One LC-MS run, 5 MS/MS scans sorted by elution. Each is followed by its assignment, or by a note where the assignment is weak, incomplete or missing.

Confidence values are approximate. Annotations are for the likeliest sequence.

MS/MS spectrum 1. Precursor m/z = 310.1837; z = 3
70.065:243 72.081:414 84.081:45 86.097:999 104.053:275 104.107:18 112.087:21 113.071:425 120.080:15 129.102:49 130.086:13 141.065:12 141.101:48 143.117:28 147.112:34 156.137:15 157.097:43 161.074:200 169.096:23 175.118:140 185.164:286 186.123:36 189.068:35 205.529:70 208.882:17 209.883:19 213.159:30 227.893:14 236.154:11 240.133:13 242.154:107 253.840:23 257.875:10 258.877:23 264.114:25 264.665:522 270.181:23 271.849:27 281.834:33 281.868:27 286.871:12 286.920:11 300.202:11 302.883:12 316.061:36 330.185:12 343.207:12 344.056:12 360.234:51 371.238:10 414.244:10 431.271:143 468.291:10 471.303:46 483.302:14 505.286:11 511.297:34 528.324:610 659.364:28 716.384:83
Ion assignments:
- y1 +R, 175.118
- y2 +K(cam), 360.234
- y3 +A, 431.271
- y4 +P, 528.324
- y4^2, 264.665
- y5 +M, 659.364
- y5^2, 330.185
- y6 +G, 716.384
- b2 +LV, 213.159
- b3 +G, 270.181
- y2-17, 343.207
- y3-17, 414.244
- y4-17, 511.297
- a2, 185.164
- int VG-28, 129.102
- int PA-28, 141.101
- int VG, 157.097
- int GM-28, 161.074
- int PA, 169.096
- int GM, 189.068
- immonium P, 70.065
- immonium V, 72.081
- immonium L/I, 86.097
- immonium M, 104.053
- immonium R-17, 112.087
Candidate: LVGMPAK(cam)R
Probability: 0.75
Precursor neutral mass: 927.529 Da

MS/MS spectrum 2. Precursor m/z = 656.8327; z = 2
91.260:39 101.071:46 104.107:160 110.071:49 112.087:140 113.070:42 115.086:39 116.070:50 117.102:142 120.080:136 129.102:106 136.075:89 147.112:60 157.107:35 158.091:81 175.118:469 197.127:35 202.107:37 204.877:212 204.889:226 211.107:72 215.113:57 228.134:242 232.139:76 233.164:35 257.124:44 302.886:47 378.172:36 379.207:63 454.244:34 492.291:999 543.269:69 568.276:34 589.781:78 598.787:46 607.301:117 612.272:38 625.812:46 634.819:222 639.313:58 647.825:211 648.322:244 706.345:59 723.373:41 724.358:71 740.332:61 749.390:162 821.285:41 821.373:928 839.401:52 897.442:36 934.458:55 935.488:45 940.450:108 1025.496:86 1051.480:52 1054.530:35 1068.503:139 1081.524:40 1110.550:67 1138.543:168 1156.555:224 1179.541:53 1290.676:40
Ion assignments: none made
Candidate: unidentified
Precursor neutral mass: 1311.651 Da

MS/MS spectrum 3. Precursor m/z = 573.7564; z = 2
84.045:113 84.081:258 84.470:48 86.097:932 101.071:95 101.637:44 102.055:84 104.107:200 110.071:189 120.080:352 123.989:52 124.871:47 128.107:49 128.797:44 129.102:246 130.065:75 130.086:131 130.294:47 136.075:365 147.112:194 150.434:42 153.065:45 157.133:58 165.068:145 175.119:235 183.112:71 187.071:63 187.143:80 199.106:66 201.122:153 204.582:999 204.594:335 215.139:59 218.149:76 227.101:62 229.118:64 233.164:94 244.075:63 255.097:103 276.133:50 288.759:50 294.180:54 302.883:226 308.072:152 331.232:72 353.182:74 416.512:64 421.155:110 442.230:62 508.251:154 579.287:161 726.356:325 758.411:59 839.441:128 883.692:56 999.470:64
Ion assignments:
- y1 +R, 175.119
- y4 +GFQ(deam), 508.251
- y5 +A, 579.287
- y6 +F, 726.356
- y7 +L, 839.441
- y8 +C(cam), 999.470
- b2 +M(ox)C(cam), 308.072
- b3 +L, 421.155
- b2-64, 244.075
- int FAG, 276.133
- immonium L/I, 86.097
- immonium F, 120.080
Candidate: M(ox)C(cam)LFAGFQ(deam)R
Probability: 0.95
Mods: oxidation on M1, carbamidomethylation on C2 and deamidation on Q8 | Precursor neutral mass: 1145.498 Da

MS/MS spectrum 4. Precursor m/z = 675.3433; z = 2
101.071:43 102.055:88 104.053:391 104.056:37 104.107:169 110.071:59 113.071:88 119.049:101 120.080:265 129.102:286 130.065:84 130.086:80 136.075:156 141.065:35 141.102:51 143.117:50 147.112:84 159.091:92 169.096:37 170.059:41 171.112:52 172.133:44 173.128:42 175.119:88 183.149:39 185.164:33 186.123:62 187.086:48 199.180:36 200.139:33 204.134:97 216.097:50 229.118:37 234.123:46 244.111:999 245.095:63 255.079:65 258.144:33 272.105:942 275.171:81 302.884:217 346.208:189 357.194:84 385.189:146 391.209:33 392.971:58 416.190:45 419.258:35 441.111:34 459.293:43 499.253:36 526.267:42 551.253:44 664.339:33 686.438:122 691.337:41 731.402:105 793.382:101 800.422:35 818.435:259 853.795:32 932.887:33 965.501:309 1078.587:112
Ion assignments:
- y1 +K, 147.112
- y2 +G, 204.134
- y3 +A, 275.171
- y4 +A, 346.208
- y5 +I, 459.293
- y8 +GTN, 731.402
- y9 +S, 818.435
- y10 +F, 965.501
- y11 +L, 1078.587
- b1 +(+26)-N, 141.065
- b2 +M, 272.105
- b3 +L, 385.189
- y1-18, 129.102
- y1-17, 130.086
- y2-18, 186.123
- y3-17, 258.144
- y9-18, 800.422
- b2-17, 255.079
- a1, 113.071
- a2, 244.111
- a3, 357.194
- int TN, 216.097
- immonium M, 104.053
- immonium F, 120.080
Candidate: (+26)-NMLFSGTNIAAGK
Probability: 0.85
Mods: an acetaldehyde adduct on the N-terminus | Precursor neutral mass: 1348.672 Da

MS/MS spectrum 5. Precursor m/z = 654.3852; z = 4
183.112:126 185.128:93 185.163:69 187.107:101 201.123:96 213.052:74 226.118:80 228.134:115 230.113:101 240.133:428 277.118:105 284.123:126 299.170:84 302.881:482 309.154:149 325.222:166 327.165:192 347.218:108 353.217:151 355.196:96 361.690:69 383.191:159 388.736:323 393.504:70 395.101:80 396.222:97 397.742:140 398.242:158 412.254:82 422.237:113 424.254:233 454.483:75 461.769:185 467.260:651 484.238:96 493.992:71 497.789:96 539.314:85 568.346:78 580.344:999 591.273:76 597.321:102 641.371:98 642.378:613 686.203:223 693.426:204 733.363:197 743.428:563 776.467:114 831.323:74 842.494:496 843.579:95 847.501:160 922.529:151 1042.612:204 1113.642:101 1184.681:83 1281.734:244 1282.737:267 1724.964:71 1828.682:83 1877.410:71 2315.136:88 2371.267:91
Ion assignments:
- y6, 642.378
- y7 +T, 743.428
- y8 +V, 842.494
- y10 +SL, 1042.612
- y11 +A, 1113.642
- y12 +A, 1184.681
- y13 +P, 1281.734
- y13^2, 641.371
- b2 +(+26)-VG, 183.112
- b3 +G, 240.133
- b4 +I, 353.217
- b5 +N, 467.260
- b6 +L, 580.344
- b7 +L, 693.426
- b10 +TAG, 922.529
- b8-18, 776.467
- b9-18, 847.501
- a4, 325.222
- int AL, 185.128
- int SL, 201.123
- int IN, 228.134
- int TAG, 230.113
- int PAD, 284.123
- int PAAS, 327.165
- int PADV, 383.191
- int PAASLV, 539.314
- y13 M+1, 1282.737
Candidate: (+26)-VGGINLLTAGALAGVPAASLVTPADVIK
Probability: 0.90
Mods: an acetaldehyde adduct on the N-terminus | Precursor neutral mass: 2613.512 Da

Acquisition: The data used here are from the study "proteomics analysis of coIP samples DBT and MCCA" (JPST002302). Sample organism: Mus musculus. Recorded for this sample: treatment: anti-DBT antibody pull-down. The proteins had been digested by trypsin. Data were collected with HCD fragmentation on Q Exactive.